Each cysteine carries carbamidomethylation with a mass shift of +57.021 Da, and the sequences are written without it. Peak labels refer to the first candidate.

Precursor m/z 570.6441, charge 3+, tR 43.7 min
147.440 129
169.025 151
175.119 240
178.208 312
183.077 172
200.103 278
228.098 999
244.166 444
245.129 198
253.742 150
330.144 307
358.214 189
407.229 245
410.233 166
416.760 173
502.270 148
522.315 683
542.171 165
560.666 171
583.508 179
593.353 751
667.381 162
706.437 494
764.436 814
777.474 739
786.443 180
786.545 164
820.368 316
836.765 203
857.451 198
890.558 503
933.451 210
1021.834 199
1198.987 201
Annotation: y_1+ +R (175.119) | y_4+ +PLH (522.315) | y_5+ +A (593.353) | y_6+ +L (706.437) | y_7+ +A (777.474) | y_8+ +L (890.558) | b_7+ (820.368) | b_8+ +L (933.451)
Peptide candidates:
  CSTIQMVLALAPLHR (90%)
Modified residues: only the fixed ones
Chemical formula: C74H128N22O20S2
Precursor mass error: -0.7 ppm
Matched intensity: 37%
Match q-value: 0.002
Source protein: Aspartate-semialdehyde dehydrogenase (asd, A5FKA9)
Position in protein: 126-140
Precursor neutral mass: 1708.910 Da

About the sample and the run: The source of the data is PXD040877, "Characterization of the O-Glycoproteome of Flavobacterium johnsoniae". The material is from Flavobacterium johnsoniae UW101. The sample: strain: UW101; extract: SDS-PAGE gel bands, trypsin digest. The sample was digested using trypsin. The peptides were measured on Orbitrap Fusion Lumos.